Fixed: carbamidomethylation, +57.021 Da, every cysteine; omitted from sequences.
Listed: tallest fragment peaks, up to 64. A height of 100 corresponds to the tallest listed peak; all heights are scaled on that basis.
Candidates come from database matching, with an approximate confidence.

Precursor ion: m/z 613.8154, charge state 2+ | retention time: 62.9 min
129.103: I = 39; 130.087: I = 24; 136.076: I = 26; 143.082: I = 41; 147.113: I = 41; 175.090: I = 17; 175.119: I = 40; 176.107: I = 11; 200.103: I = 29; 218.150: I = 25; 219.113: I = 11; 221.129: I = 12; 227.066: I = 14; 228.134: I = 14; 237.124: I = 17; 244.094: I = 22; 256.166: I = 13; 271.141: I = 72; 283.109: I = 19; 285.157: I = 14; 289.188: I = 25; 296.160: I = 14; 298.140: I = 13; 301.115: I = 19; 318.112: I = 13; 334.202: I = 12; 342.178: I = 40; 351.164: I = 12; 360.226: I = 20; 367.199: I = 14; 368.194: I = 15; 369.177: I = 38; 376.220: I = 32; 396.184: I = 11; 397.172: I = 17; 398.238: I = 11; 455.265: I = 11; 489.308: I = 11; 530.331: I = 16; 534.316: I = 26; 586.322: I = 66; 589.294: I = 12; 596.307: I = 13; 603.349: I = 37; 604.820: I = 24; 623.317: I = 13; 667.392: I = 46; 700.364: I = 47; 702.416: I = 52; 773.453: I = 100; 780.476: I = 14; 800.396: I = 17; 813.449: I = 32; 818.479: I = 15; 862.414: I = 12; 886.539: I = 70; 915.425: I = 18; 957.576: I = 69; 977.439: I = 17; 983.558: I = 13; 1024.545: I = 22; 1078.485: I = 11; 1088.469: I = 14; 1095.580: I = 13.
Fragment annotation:
* 175.090 = a2
* 175.119 = y1
* 318.112 = b3
* 334.202 = y5^2+
* 455.265 = y7^2+
* 530.331 = y4
* 667.392 = y5
* 780.476 = y6
* 1024.545 = y8
* 1095.580 = y9
Match: MADEIHEIIR
Confidence: fairly confident, 90%
Precursor error: +3.0 ppm
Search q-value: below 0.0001
Stretches of unproven order: E7-I9
Apparently also in the isolation window: AAQALAVNISAAK (2+, m/z 614.36): b2 143.082, y1 147.113, y2 218.150, b3 271.141, y3 289.188, b4 342.178, y4 376.220, y5 489.308, y6 603.349, y7 702.416, y8 773.453, y9 886.539, y10 957.576

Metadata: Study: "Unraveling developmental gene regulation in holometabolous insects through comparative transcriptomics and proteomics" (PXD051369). Species of origin: Bombyx mori. Recorded for this sample: material: whole animal; time: pupa, day 3 post-pupation; stage: pupa. Digestion: trypsin. Peptides were fragmented with HCD and the spectra were recorded on Orbitrap Exploris 480.